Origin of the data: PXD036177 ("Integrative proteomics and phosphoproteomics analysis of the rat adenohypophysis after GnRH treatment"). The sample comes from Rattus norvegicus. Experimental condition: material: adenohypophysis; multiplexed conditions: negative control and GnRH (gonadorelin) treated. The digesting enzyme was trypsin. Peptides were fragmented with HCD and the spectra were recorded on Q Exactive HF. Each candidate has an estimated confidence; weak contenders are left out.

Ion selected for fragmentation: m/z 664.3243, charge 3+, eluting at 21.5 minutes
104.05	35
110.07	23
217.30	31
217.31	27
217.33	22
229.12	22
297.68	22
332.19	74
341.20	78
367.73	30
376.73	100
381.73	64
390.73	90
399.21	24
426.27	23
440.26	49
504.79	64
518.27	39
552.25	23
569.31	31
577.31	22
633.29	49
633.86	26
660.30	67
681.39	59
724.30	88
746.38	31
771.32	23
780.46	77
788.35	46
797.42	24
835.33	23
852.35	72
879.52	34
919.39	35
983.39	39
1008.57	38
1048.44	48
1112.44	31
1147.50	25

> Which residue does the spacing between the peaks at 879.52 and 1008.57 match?
The step is 129.05; glutamate (E) has residue mass 129.04 and matches it.

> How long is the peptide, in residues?
16 residues in total.

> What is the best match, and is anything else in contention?
[TMT6plex]-IHGGSVVEMQGDEM[Oxidation]TR, 99%

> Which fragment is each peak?
390.73 is b6++ | 724.30 is y6+ | 341.20 is b5++ | 780.46 is b6+ | 332.19 is b5-H2O++ | 852.35 is y7+ | 660.30 is y6-CH4SO+ | 381.73 is b6-H2O++ | 504.79 is b8++ | 681.39 is b5+ | 440.26 is b7++ | 1048.44 is y9-CH4SO+ | 788.35 is y7-CH4SO+ | 983.39 is y8+ | 1008.57 is b8+ | 104.05 is immonium M | 919.39 is y8-CH4SO+ | 879.52 is b7+ | 1112.44 is y9+ | 1147.50 is y10-CH4SO+ | 110.07 is immonium H | 835.33 is y7-NH3+ | 552.25 is y4+ | 229.12 is VE internal | 297.68 is b4++

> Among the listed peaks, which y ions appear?
y4, y6, y7, y8 and y9.